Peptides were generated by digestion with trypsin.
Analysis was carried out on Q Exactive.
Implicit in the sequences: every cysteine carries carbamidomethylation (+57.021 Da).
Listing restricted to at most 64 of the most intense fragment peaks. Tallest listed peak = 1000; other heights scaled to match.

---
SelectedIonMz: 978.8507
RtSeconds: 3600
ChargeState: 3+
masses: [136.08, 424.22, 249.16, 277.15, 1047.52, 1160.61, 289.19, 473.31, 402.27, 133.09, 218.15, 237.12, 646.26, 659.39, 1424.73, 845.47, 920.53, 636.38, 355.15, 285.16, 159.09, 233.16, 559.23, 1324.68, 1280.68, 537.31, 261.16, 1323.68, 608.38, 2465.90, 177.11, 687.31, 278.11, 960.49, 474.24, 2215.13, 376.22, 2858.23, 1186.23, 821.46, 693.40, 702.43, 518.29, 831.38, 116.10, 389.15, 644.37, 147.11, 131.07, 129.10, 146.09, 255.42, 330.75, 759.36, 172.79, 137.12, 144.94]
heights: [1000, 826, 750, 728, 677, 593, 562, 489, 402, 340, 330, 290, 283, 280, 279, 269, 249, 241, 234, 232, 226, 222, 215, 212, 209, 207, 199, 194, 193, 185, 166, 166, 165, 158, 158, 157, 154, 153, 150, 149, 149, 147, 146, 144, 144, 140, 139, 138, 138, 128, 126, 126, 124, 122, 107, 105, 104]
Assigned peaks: y1 at 147.11; y2 at 218.15; y3 at 289.19; y4 at 402.27; y5 at 473.31; y6 at 659.39; y7 at 845.47; y8 at 960.49; y9 at 1047.52; y10 at 1160.61; y11 at 1323.68; y12 at 1424.73; b2 at 277.15; b3 at 424.22; b4 at 537.31; b5 at 636.38; b6 at 693.40; b7 at 821.46; b8 at 920.53; y1-H2O at 129.10; b11-H2O at 1280.68; a2 at 249.16; a5 at 608.38; internal-LF-CO at 233.16; internal-LF at 261.16; internal-YN at 278.11; internal-VGQ at 285.16; internal-SDW at 389.15; internal-DWWA at 559.23; imm Y at 136.08; imm W at 159.09; y11 13C at 1324.68
Candidate sequences:
  YLFLVGQVYNTLVTYISDWWALAAK (99%)
Modified residues: none; Elemental formula: C144H208N30O36; Theoretical neutral mass: 2933.5368 Da; Precursor error: -2.2 ppm; Bond coverage: 19 of 24; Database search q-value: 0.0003; Order not fixed by the main ion series: Y1-L2, Y9-V13